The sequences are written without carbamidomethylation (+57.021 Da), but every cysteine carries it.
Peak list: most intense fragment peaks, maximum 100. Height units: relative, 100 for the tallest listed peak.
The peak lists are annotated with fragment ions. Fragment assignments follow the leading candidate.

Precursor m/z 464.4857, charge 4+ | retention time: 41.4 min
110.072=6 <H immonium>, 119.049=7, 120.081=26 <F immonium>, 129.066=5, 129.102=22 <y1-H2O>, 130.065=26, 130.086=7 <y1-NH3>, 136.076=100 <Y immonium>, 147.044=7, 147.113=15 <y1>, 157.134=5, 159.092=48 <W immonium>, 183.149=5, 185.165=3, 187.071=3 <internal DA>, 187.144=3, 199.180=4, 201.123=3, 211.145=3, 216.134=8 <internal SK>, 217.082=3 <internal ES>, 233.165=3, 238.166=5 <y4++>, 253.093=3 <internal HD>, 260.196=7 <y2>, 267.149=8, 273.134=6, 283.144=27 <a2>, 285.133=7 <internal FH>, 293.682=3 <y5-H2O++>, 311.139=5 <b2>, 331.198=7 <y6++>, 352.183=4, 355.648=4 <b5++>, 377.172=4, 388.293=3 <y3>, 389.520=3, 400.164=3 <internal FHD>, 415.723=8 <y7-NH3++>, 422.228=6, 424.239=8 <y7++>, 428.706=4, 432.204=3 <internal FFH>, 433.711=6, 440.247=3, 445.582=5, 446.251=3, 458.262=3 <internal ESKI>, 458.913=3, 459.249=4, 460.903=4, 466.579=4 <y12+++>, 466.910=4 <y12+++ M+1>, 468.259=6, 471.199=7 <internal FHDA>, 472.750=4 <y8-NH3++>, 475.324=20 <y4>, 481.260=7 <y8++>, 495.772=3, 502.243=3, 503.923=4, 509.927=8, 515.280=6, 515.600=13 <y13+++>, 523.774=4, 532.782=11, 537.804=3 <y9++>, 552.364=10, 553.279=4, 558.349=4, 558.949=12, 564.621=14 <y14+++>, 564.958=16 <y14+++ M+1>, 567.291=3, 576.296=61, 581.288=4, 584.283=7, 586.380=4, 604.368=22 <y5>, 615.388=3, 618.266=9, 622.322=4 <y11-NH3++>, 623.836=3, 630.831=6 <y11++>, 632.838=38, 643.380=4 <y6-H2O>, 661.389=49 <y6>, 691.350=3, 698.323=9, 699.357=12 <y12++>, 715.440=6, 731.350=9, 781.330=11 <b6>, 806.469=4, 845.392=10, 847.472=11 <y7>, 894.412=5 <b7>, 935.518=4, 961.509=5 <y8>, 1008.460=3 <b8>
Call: YFFHDAINWGESKIK [high, 99%]
Mods: none
Molecular formula: C89H123N21O23
Monoisotopic mass: 1853.9101 Da
Precursor mass error: +2.0 ppm
Share of listed intensity explained: 59%
Stretches of unproven order: none

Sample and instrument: Experimental condition: run type: standard. Precursors were fragmented using HCD. The peptides are synthetic standards.